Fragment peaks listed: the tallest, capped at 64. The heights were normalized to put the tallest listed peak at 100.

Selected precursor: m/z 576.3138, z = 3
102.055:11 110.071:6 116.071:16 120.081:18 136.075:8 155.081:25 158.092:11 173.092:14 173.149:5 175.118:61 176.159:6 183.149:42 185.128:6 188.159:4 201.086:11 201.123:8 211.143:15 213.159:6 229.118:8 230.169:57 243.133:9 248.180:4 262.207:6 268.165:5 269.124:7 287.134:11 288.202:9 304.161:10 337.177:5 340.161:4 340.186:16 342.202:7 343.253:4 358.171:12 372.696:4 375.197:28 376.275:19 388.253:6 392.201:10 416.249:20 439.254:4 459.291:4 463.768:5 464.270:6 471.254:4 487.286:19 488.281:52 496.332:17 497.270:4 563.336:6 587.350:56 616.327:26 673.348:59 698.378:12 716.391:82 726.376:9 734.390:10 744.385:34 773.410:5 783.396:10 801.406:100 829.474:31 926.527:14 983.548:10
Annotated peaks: y1 +R 175.118, y2 +E 304.161, y3 +A 375.197, y4 +L 488.281, y5 +V 587.350, y6 +E 716.391, y7 +L 829.474, y8 +P 926.527, y8(2+) 463.768, y9 +G 983.548, b1 +[TMT6plex]-W 416.249, b2 +A 487.286, b3 +E 616.327, b4 +G 673.348, b5 +A 744.385, b6 +G 801.406, y1-NH3 158.092, y2-NH3 287.134, y3-NH3 358.171, y4-NH3 471.254, y6-H2O 698.378, b5-H2O 726.376, b6-H2O 783.396, a1 388.253, a2 459.291, a6 773.410, int(GP) 155.081, int(AE-CO) 173.092, int(PL-CO) 183.149, int(LA) 185.128, int(AE) 201.086, int(EV-CO) 201.123, int(PL) 211.143, int(VL) 213.159, int(EV) 229.118, int(LE) 243.133, int(GPL) 268.165, int(PLE) 340.186, int(LEV) 342.202, int(PLEV) 439.254, E immonium 102.055, tag ion 230.169
Peptide call: [TMT6plex]-WAEGAGPLEVLAER
P(correct): 0.99
Close rivals: nothing close
Modified residues: a TMT 6/10/11-plex tag on the N-terminus | Precursor error: -3.3 ppm | Intensity explained: 84% | Bonds covered: 13 of 13 | Protein's organism: Mus musculus | Neutral mass: 1725.920 Da | Order not shown by the fragments: none

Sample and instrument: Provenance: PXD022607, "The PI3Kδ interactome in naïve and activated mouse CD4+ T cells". Sample from Mus musculus. Sample details: material: CD4+ T cell blasts; extract: streptavidin affinity purification; mixed: p110δ-AviTag vs control pull-down, unstimulated vs TCR-stimulated. The proteins had been digested by trypsin. How were the spectra acquired? On Q Exactive Plus, using HCD.